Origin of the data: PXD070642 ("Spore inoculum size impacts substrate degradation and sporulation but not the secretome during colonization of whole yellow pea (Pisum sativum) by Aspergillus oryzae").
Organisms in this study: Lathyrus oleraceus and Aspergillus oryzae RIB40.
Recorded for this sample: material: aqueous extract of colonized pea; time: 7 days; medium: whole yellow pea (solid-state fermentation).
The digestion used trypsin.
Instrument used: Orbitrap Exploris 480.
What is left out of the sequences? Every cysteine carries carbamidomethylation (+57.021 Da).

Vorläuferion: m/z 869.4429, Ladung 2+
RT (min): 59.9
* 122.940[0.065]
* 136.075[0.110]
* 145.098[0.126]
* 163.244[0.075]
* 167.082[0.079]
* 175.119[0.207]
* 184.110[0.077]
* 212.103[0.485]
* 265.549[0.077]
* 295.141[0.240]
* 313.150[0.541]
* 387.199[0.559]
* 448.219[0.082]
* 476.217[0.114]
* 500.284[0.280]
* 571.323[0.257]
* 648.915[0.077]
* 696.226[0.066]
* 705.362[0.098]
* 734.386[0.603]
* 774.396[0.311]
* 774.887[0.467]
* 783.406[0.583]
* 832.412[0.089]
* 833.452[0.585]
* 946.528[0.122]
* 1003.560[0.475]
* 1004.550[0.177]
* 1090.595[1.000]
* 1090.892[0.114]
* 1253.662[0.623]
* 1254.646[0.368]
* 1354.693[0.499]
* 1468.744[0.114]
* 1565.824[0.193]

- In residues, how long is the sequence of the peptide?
  Number of residues: 16.

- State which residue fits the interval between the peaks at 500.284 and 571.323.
  For a gap of 71.039, the match is alanine (A), with residue mass 71.037.

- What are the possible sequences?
  TAPNTYSGIVYALPDR, confident

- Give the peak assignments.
  m/z 175.12: y1+
m/z 387.20: y3+
m/z 500.28: y4+
m/z 571.32: y5+
m/z 734.39: y6+
m/z 833.45: y7+
m/z 946.53: y8+
m/z 1003.56: y9+
m/z 1090.60: y10+
m/z 1253.66: y11+
m/z 1354.69: y12+
m/z 1468.74: y13+
m/z 1565.82: y14+
m/z 783.41: y14++
m/z 774.40: y14-H2O++
m/z 774.89: y14-NH3++
m/z 145.10: a2+
m/z 184.11: internal PN-CO
m/z 212.10: internal PN
m/z 295.14: internal PNT-H2O
m/z 313.15: internal PNT
m/z 476.22: internal PNTY
m/z 136.08: imm(Y)

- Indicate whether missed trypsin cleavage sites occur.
  Count: 0.

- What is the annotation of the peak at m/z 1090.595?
  The peak at m/z 1090.595 belongs to y10+, i.e. the last 10 residues (SGIVYALPDR), charge 1+.

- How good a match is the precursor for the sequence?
  The m/z calculates to 869.4440, so the error is -1.2 ppm.